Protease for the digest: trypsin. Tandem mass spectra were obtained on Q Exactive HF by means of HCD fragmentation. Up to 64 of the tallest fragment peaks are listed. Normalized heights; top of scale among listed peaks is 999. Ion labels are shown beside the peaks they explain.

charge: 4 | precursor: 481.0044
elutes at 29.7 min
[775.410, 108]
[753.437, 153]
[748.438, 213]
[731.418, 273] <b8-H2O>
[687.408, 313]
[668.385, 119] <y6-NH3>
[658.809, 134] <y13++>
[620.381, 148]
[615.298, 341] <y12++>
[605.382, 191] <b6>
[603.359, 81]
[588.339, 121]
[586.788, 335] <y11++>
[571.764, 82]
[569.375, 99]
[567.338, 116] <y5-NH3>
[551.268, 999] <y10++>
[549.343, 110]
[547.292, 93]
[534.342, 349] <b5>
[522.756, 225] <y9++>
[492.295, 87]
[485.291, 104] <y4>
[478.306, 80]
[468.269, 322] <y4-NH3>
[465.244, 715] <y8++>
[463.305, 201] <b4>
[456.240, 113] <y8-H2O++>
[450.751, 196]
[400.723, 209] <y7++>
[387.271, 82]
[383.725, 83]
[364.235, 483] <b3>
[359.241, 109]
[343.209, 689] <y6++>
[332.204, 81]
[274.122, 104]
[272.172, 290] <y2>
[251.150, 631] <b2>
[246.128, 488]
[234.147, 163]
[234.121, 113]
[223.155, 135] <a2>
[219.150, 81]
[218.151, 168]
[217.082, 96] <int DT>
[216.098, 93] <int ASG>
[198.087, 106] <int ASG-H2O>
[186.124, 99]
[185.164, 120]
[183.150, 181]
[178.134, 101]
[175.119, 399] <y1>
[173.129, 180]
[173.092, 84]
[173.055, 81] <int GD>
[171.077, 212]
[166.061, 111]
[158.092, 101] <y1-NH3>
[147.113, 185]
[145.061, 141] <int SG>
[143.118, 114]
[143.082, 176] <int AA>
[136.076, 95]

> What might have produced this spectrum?
LHLVAASGAGDEDTVGRPR
Conf.: 99%

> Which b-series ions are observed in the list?
b2, b3, b4, b5 and b6.

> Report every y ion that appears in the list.
y1, y2, y4, y6, y7, y8, y9, y10, y11, y12 and y13.